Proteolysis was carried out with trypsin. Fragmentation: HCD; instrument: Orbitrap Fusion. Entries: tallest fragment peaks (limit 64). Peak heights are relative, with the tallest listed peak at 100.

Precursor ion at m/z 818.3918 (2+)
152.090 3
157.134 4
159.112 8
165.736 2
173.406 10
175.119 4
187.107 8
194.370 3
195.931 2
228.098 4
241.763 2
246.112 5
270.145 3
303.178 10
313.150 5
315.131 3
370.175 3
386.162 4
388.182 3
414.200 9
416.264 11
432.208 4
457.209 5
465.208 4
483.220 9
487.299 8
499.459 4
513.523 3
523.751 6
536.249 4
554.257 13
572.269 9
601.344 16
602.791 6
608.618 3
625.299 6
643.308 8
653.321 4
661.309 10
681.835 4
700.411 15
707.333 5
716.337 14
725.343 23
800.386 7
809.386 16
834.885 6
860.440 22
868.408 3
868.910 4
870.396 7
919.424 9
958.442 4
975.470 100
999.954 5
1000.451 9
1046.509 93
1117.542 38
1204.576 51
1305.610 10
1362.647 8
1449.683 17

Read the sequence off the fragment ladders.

The precursor at m/z 818.3918, charge 2+, has a neutral mass of 1634.769 Da.

Here is the y series, read from the C-terminus and starting from water plus a proton (19.018):
y1 175.119: +156.101 = R
y2 303.178: +128.059 = Q
y3 416.264: +113.086 = L/I
y4 487.299: +71.035 = A
y5 601.344: +114.045 = N
y6 700.411: +99.067 = V
y7 860.440: +160.029 = C(+57.02)
y8 975.470: +115.030 = tentatively D
y9 1046.509: +71.039 = A
y10 1117.542: +71.033 = A
y11 1204.576: +87.034 = S
y12 1305.610: +101.034 = T
y13 1362.647: +57.037 = G
y14 1449.683: +87.036 = S
Subtract the last y ion from the whole peptide (MH+): 186.09 = a gap consistent with W, or S + V

The b-ion series, read from the N-terminus, with a start of 1.007 (one proton):
b2 187.107: +186.100 = a gap consistent with S + V
b(n) 432.208: +245.101 = a gap consistent with M + N
b(n) 661.309: +229.101 = a gap consistent with Q + T

Partial sequence: [186.100 Da]SGTSAA[115.030 Da]C[Carbamidomethyl]VNALQR. L stands for leucine or isoleucine, which have the same mass.

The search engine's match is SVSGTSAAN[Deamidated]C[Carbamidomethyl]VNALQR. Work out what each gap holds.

186.100 Da is SV, whose residues add up to 186.100.
115.030 Da is N[Deamidated], whose residues add up to 115.027.
Peptide mass: 1634.768 Da (calculated).

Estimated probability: 0.99
Assigned peaks: {"y1": 175.119, "y2": 303.178, "y3": 416.264, "y4": 487.299, "y5": 601.344, "y6": 700.411, "y7": 860.440, "y8": 975.470, "y9": 1046.509, "y9^2+": 523.751, "y10": 1117.542, "y11": 1204.576, "y11^2+": 602.791, "y12": 1305.610, "y12^2+": 653.321, "y13": 1362.647, "y13^2+": 681.835, "y14": 1449.683, "y14^2+": 725.343, "b2": 187.107, "b5": 432.208, "b8": 661.309, "y8-17": 958.442, "y14-18^2+": 716.337, "b4-18": 313.150, "b5-18": 414.200, "b7-18": 572.269, "b8-18": 643.308, "a2": 159.112, "precursor-18^2+": 809.386}